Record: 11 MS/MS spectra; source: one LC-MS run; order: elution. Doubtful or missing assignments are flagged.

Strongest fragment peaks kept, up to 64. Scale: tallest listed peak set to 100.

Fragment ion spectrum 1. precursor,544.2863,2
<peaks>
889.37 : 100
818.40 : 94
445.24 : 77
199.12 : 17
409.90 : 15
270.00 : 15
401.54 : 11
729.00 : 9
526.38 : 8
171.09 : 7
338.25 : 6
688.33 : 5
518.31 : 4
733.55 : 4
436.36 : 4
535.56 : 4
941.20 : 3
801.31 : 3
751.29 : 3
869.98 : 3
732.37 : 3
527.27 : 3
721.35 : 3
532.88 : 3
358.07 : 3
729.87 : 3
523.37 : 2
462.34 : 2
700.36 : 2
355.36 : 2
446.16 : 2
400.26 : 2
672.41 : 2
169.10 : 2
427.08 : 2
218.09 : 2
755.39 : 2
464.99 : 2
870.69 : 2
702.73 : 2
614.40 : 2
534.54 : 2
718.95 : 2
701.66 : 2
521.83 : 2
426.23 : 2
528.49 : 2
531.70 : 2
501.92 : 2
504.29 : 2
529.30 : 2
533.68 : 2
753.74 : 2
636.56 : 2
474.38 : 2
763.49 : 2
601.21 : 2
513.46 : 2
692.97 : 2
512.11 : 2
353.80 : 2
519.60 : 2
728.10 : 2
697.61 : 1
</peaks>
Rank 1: VVAPSTAEDAK
Confidence: 99%
Not ruled out: none
Calculated mass: 1086.5557 Da | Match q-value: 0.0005 | Protein's organism: Anaerotignum neopropionicum
Explained peaks:
- 171.09: a2
- 199.12: b2
- 218.09: y2
- 270.00: b3
- 409.90: y8^2
- 445.24: y9^2
- 721.35: y7
- 755.39: b8
- 801.31: y8-17
- 818.40: y8
- 889.37: y9
- 941.20: b10

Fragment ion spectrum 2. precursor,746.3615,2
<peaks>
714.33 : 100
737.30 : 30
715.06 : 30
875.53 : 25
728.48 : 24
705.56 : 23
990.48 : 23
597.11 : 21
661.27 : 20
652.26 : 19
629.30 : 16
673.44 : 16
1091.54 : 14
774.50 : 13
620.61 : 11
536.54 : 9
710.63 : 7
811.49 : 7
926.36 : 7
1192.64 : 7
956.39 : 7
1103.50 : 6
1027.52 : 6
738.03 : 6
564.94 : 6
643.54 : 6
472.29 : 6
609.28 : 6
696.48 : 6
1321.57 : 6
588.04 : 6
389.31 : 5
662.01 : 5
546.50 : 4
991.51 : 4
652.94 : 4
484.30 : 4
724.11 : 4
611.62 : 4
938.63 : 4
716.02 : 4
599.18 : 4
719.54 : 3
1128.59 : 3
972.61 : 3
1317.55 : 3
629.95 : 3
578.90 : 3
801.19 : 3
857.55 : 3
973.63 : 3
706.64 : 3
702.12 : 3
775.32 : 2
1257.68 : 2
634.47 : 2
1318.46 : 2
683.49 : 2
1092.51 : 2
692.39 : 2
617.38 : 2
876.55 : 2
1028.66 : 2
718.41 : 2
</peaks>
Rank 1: AVETTDTTHM(+15.99)TLR
Confidence: 99%
Not ruled out: none
Calculated mass: 1490.7035 Da | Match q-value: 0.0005 | Protein's organism: Acetobacterium wieringae
Explained peaks:
- 389.31: y3
- 484.30: b5-18
- 536.54: y4
- 546.50: y9^2
- 597.11: y10^2
- 617.38: b6
- 661.27: y11^2
- 673.44: y5
- 718.41: b7
- 737.30: precursor-18^2
- 774.50: y6
- 775.32: y6 isotope
- 857.55: y7-18
- 875.53: y7
- 876.55: y7 isotope
- 956.39: b9
- 972.61: y8-18
- 990.48: y8
- 991.51: y8 isotope
- 1091.54: y9
- 1092.51: y9 isotope
- 1103.50: b10
- 1192.64: y10
- 1317.55: b12
- 1318.46: b12 isotope

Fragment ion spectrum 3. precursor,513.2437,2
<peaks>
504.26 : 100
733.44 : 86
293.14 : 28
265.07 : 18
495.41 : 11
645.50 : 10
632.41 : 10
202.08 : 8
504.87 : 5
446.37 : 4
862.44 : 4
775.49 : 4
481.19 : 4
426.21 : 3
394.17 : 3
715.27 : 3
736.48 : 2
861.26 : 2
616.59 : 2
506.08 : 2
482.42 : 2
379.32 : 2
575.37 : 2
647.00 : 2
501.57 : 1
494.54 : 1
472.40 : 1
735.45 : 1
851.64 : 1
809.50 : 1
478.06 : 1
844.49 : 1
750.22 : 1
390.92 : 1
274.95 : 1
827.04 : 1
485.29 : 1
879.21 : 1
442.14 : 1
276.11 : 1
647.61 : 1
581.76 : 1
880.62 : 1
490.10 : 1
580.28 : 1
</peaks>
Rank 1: YETGEGLEK
Confidence: 99%
Not ruled out: none
Calculated mass: 1024.4713 Da | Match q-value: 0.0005 | Protein's organism: Anaerotignum neopropionicum
Explained peaks:
- 265.07: a2
- 293.14: b2
- 394.17: b3
- 446.37: y4
- 504.26: precursor-18^2
- 632.41: y6
- 733.44: y7
- 862.44: y8

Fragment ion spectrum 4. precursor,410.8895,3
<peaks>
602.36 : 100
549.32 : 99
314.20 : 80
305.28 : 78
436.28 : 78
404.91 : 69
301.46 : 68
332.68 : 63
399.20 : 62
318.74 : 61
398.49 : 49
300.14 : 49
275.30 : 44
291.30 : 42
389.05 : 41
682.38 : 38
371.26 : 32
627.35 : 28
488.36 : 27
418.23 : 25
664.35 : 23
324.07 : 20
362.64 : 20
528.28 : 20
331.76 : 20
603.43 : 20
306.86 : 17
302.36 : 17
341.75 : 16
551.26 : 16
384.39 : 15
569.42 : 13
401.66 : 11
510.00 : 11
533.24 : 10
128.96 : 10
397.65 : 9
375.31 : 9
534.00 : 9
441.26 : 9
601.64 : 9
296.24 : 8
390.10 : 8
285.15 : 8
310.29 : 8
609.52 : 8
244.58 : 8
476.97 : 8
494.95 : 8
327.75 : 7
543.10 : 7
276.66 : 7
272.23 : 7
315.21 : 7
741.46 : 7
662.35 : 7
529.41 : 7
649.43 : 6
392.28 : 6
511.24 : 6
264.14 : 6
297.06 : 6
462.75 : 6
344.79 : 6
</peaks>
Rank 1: KGQGPTLIEC(+57.02)K
Confidence: 99%
Not ruled out: none
Calculated mass: 1229.6438 Da | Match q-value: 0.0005
Explained peaks:
- 275.30: y4^2
- 285.15: b6^2
- 296.24: b3-18
- 314.20: b3
- 331.76: y5^2
- 341.75: b7^2
- 371.26: b4
- 398.49: b8^2
- 404.91: precursor-18^3
- 418.23: y3-18
- 436.28: y3
- 462.75: b9^2
- 549.32: y4
- 569.42: b6
- 662.35: y5
- 682.38: b7

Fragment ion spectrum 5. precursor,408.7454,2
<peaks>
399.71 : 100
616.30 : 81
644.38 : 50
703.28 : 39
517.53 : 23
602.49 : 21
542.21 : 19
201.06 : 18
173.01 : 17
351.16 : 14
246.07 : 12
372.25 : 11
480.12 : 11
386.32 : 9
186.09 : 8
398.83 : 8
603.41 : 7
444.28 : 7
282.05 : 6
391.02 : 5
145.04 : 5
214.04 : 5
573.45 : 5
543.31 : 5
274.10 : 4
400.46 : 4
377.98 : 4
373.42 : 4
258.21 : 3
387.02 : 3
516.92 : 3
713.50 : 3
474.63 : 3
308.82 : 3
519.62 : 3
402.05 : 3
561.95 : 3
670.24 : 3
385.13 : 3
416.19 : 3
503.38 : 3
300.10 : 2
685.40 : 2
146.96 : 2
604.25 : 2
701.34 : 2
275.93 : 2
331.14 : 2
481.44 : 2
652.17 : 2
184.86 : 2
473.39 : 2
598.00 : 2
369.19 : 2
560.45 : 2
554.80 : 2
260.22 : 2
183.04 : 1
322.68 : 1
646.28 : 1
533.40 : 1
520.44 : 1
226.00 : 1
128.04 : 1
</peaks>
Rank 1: ATAEAILK
Confidence: 80%
Not ruled out: ISVLQEK [5%]
The fragments do not clearly separate these candidates.
Explained peaks, assuming the first:
- 145.04: a2
- 146.96: y1
- 173.01: b2
- 399.71: precursor-18^2
- 573.45: y5
- 644.38: y6
- 670.24: b7

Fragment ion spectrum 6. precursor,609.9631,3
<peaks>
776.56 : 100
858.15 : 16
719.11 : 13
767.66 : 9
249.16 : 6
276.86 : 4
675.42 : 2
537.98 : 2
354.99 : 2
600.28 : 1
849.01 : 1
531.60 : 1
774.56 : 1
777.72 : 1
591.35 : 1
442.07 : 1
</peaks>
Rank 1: LYDSQFGNEGVDDIKK
Confidence: 90%
Not ruled out: none
Calculated mass: 1826.8687 Da | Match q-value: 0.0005 | Protein's organism: Anaerotignum neopropionicum
Explained peaks:
- 249.16: a2
- 276.86: b2
- 719.11: y13^2
- 767.66: y14-18^2
- 776.56: y14^2
- 858.15: y15^2

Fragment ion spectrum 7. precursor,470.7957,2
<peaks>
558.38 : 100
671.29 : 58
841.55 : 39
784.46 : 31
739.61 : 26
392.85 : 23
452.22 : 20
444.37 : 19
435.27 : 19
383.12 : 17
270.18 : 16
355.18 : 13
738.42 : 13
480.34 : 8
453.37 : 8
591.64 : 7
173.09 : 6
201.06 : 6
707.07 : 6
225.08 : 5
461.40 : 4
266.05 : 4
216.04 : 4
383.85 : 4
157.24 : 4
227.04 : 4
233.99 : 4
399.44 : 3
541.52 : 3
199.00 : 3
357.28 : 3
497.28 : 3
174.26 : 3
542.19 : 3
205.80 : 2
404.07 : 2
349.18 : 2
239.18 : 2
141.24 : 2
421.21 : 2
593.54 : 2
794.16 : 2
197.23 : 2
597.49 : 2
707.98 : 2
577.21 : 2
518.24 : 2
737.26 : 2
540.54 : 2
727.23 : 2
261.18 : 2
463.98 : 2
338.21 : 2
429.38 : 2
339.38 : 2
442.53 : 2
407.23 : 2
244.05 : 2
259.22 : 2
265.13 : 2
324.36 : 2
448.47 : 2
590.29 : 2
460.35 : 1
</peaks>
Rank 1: VGLINPISK
Confidence: 99%
Not ruled out: none
Calculated mass: 939.5753 Da | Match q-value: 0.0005
Explained peaks:
- 157.24: b2
- 216.04: y2-18
- 233.99: y2
- 270.18: b3
- 355.18: a4
- 383.12: b4
- 392.85: y7^2
- 421.21: y8^2
- 444.37: y4
- 480.34: b5-17
- 497.28: b5
- 558.38: y5
- 671.29: y6
- 784.46: y7
- 841.55: y8

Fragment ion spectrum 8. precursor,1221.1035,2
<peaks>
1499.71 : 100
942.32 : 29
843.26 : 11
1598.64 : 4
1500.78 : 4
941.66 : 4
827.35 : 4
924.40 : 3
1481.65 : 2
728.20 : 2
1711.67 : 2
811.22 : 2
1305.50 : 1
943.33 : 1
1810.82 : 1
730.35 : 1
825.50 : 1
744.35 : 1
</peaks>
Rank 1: DMADVVVLVPPGSSPENYEPTPK
Confidence: 60%
Not ruled out: none
Explained peaks:
- 730.35: b7
- 843.26: b8
- 924.40: b9-18
- 942.32: b9
- 943.33: b9 isotope
- 1305.50: y12
- 1481.65: y14-18
- 1499.71: y14
- 1500.78: y14 isotope
- 1598.64: y15
- 1711.67: y16
- 1810.82: y17

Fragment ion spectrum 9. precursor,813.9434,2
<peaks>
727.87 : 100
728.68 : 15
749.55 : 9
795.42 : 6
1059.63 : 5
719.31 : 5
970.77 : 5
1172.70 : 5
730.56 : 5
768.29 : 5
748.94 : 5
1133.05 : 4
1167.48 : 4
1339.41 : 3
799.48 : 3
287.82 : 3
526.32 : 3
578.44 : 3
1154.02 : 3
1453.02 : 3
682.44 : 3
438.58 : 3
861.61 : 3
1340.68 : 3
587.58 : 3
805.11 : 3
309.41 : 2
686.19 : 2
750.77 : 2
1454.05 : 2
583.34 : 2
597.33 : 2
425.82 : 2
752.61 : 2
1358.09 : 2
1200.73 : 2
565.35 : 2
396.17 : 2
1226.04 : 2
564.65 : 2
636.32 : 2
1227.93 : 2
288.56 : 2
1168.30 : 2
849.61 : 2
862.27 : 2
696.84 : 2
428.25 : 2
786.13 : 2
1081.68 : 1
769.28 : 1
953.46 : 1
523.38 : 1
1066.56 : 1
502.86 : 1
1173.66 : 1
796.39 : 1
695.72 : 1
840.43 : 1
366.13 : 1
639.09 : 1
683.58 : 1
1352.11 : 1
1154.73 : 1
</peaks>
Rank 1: TAPGQLSLEEVVDLR
Confidence: 99%
Not ruled out: none
Calculated mass: 1625.8625 Da | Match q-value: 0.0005 | Protein's organism: Acetobacterium wieringae
Explained peaks:
- 583.34: y5-18
- 727.87: y13^2
- 730.56: y6
- 768.29: b8
- 769.28: b8 isotope
- 805.11: precursor-18^2
- 1059.63: y9
- 1172.70: y10
- 1173.66: y10 isotope
- 1340.68: y12-17

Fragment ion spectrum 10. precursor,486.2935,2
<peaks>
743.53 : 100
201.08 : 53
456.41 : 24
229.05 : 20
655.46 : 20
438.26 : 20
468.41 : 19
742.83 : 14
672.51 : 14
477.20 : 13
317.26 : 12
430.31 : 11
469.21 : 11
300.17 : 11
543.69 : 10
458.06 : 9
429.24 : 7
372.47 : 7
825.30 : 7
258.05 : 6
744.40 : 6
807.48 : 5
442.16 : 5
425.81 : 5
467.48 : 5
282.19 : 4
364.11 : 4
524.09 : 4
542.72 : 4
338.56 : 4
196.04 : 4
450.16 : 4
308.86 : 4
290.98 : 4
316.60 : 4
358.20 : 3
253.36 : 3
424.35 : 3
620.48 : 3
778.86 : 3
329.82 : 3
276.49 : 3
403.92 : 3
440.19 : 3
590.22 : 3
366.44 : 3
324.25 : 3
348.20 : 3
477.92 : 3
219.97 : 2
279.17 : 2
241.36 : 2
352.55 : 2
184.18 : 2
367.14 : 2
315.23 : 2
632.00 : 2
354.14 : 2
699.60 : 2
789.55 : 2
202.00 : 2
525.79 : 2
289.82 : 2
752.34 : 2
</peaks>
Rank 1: DIAELLGLK
Confidence: 99%
Not ruled out: none
Calculated mass: 970.5699 Da | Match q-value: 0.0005 | Protein's organism: Anaerotignum neopropionicum
Explained peaks:
- 201.08: a2
- 229.05: b2
- 282.19: b3-18
- 300.17: b3
- 317.26: y3
- 429.24: b4
- 430.31: y4
- 477.20: precursor-18^2
- 655.46: b6 or y6-17
- 672.51: y6
- 743.53: y7
- 744.40: y7 isotope
- 807.48: b8-18

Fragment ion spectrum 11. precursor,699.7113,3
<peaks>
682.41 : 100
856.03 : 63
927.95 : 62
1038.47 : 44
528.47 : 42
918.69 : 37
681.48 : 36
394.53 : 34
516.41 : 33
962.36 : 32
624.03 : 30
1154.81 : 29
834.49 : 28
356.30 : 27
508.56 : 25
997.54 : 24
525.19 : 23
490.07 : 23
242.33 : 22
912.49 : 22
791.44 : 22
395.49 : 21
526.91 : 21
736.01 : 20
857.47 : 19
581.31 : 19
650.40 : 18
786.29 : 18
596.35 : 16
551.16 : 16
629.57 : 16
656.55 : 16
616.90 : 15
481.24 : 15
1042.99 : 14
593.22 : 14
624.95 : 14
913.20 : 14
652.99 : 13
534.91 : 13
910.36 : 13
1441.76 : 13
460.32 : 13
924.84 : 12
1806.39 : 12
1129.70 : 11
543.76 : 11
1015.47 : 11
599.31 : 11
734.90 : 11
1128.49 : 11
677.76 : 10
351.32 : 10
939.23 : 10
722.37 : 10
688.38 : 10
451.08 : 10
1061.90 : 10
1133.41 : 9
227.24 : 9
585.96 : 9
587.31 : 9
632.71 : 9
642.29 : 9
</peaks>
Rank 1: NEPISEVGVIDSDLLEIVR
Confidence: 90%
Not ruled out: none
Calculated mass: 2096.1001 Da | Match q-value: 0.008 | Protein's organism: Acetobacterium wieringae
Explained peaks:
- 516.41: y4
- 587.31: y10^2
- 629.57: y5
- 642.29: a6
- 734.90: b14^2
- 791.44: b15^2
- 856.03: b16^2
- 857.47: y7
- 912.49: b17^2
- 918.69: y17-18^2
- 927.95: y17^2
- 962.36: b18^2
- 1038.47: b10

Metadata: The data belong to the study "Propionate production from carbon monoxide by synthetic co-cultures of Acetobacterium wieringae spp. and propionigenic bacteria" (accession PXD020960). The study's record names Acetobacterium wieringae and Anaerotignum neopropionicum DSM 3847. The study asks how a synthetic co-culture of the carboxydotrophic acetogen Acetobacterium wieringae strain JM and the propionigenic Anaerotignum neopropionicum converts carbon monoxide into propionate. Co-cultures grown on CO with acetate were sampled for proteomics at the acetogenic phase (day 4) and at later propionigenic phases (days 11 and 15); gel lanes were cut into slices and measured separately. Experimental condition: strain: Acetobacterium wieringae strain JM + Anaerotignum neopropionicum DSM 3847; material: cell pellet; treatment: carbon monoxide with 20 mM acetate; medium: basal medium with 1 mM formate, 0.1 g/L yeast extract, 20 mM acetate, CO/N2/CO2 (50:30:20) headspace; time: day 15; extract: SDS lysate, in-gel trypsin digest; fraction: gel slice 3. Protein cleavage by trypsin. Instrument: LTQ Orbitrap, CID. Fragments were measured at unit resolution, so match them within 0.5 m/z.